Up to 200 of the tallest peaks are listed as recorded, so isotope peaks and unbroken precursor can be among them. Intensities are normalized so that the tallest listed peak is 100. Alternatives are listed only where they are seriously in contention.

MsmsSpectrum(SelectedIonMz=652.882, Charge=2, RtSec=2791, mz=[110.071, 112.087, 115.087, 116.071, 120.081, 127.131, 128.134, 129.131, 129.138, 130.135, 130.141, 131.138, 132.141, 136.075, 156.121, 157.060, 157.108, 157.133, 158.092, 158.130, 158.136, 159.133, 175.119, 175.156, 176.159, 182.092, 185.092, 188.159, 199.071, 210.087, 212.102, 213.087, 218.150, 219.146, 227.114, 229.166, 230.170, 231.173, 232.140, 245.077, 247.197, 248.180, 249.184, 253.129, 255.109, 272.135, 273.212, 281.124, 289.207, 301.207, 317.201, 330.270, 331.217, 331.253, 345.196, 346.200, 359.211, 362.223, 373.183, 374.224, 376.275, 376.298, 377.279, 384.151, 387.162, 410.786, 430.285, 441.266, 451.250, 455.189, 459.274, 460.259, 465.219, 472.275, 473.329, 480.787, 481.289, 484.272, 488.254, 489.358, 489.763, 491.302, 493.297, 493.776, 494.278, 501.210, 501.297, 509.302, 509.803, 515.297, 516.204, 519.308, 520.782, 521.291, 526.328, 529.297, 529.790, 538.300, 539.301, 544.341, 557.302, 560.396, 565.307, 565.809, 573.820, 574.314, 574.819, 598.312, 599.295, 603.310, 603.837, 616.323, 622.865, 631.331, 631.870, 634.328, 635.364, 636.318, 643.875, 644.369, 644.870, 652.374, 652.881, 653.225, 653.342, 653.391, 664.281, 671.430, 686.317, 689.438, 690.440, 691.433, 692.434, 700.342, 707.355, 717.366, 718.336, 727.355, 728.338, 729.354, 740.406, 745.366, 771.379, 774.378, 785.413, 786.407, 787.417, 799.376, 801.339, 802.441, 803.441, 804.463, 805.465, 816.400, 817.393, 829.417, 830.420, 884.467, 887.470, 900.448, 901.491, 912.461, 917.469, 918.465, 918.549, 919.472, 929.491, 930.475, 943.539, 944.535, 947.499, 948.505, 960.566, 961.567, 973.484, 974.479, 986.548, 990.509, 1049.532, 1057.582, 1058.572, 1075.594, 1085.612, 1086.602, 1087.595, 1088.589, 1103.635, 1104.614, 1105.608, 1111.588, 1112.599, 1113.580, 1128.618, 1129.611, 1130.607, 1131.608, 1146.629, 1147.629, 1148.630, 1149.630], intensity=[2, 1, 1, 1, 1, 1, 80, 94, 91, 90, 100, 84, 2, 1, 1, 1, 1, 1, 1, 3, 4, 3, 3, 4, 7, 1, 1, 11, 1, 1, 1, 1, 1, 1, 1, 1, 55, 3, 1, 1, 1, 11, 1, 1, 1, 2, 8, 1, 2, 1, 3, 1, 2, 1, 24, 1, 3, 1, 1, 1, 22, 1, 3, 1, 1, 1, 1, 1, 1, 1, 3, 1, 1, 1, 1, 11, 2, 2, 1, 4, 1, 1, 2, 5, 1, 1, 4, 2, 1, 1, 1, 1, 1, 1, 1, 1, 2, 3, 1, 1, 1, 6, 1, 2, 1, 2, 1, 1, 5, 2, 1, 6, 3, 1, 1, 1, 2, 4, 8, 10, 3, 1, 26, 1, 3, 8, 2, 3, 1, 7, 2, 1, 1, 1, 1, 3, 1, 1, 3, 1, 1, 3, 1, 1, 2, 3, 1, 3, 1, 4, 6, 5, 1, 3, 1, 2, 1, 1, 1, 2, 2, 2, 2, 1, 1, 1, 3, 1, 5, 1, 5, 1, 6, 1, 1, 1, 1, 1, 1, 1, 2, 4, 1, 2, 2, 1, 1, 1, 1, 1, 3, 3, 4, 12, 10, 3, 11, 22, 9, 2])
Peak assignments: immonium R-NH3 112.087, reporter ion 127.131, reporter ion 128.134, reporter ion 129.131, reporter ion 129.138, reporter ion 130.135, reporter ion 130.141, reporter ion 131.138, reporter ion 13C 132.141, intact tag 230.170, intact tag 13C 231.173, a1 317.201, b1 345.196, b1 13C 346.200, b4(2+) 373.183, y1 376.275, y1 13C 377.279, y6-NH3(2+) 472.275, y6(2+) 480.787, y6(2+) 13C 481.289, b2-NH3 484.272, y2 489.358, b2 501.297, y3 560.396, b3-H2O 598.312, b3-NH3 599.295, b3 616.323, p-H2O(2+) 643.875, p-NH3(2+) 644.369, p-NH3(2+) 13C 644.870, p(2+) 652.881, y4-H2O 671.430, y4 689.438, y4 13C 690.440, a4 717.366, b4-H2O 727.355, b4-NH3 728.338, b4 745.366, b5-NH3 799.376, y5 804.463, y5 13C 805.465, b5 816.400, a6 901.491, b6-NH3 912.461, b6 929.491, y6-NH3 943.539, y6-NH3 13C 944.535, y6 960.566, y6 13C 961.567
Best match: [TMT6plex]-N[Deamidated]RDEAIK[TMT6plex]
Assignment confidence: 0.99
PTMs: a TMT 6/10/11-plex tag on the N-terminus, deamidation on N1 and a TMT 6/10/11-plex tag on K7 | Chemical formula: C50[13C]8H99N13[15N]2O18 | Theoretical neutral mass: 1303.7502 Da | Intensity explained: 71% | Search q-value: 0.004 | Protein's organism: Homo sapiens

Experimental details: The sample originates from Homo sapiens. Sample conditions: strain: KKU-213; material: biliary tract cancer cells; extract: whole proteome. Protease used: trypsin. Measurements were performed with Q Exactive as the instrument.